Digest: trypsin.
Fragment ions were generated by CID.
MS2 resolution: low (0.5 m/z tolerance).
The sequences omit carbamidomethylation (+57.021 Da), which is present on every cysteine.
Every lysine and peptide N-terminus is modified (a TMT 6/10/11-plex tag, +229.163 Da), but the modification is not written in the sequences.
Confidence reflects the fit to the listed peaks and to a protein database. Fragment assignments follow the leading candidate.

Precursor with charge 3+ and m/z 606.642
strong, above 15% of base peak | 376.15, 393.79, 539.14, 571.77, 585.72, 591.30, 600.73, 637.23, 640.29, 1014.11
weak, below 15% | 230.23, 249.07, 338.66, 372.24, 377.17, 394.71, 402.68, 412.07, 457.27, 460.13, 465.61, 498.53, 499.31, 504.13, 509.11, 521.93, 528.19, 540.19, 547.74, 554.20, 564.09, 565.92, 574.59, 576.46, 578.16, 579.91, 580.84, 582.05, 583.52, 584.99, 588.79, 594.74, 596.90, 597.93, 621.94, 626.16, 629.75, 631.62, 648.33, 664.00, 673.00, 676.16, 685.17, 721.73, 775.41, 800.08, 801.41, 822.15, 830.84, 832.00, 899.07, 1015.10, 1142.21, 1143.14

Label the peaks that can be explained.
m/z 376.15: y1
m/z 539.14: y2
m/z 676.16: y3
m/z 338.66: y3 2+
m/z 402.68: y4 2+
m/z 460.13: y5 2+
m/z 591.30: y7 2+
m/z 521.93: b2
m/z 637.23: b3
m/z 800.08: b4
m/z 1014.11: b6
m/z 1142.21: b7
m/z 571.77: b7 2+
m/z 640.29: b8 2+
m/z 721.73: b9 2+
m/z 504.13: b2-H2O
m/z 600.73: precursor-H2O 3+
m/z 377.17: y1 isotope
m/z 540.19: y2 isotope
m/z 1015.10: b6 isotope
m/z 1143.14: b7 isotope

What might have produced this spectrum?
YEDYVDQHYK
Chance of being right: 0.99

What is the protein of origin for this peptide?
Intraflagellar transport protein 172 homolog (Ift172, Q6VH22), residues 1388 to 1397.